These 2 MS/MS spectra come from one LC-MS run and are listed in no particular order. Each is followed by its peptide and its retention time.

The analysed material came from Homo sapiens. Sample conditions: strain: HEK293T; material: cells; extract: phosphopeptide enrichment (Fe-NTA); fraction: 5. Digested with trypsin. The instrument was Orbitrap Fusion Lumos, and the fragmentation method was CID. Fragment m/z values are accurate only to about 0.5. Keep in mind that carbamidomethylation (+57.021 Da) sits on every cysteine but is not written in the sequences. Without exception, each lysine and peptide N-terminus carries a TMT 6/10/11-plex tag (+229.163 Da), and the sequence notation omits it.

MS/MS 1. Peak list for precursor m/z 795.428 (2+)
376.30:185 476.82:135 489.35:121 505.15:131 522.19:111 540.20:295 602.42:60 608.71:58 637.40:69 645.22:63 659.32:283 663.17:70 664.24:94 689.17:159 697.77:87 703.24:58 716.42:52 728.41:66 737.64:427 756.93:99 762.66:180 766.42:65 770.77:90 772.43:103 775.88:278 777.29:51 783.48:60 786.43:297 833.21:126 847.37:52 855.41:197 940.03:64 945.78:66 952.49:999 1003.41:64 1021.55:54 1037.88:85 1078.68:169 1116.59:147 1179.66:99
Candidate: FCINS[+79.9663]VALK (0.99)
Peak annotations: 376.30 = y1; 489.35 = y2; 659.32 = y4; 728.41 = y5-H3PO4; 786.43 = precursor-H2O++; 833.21 = b5-H3PO4; 1003.41 = b7-H3PO4; 1116.59 = b8-H3PO4
Retention time: 58.3 min

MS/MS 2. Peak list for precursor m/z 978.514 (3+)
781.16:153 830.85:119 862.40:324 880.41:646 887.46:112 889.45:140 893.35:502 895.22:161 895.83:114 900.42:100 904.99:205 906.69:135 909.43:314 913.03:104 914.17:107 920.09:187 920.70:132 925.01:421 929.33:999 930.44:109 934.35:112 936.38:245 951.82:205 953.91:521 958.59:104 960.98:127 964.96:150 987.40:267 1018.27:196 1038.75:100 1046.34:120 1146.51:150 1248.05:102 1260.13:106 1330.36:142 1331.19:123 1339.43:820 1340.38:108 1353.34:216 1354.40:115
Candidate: SQVSEEEGKEVES[+79.9663]DKEK (0.99)
Peak annotations: 781.16 = b10++; 830.85 = b11++; 862.40 = y3; 889.45 = b6; 895.22 = b12++; 909.43 = y10-H3PO4++; 958.59 = y10++; 987.40 = b14-H3PO4++; 1018.27 = b7; 1046.34 = y5-H3PO4; 1146.51 = y14-H3PO4++; 1260.13 = y16-H3PO4++
Retention time: 20.9 min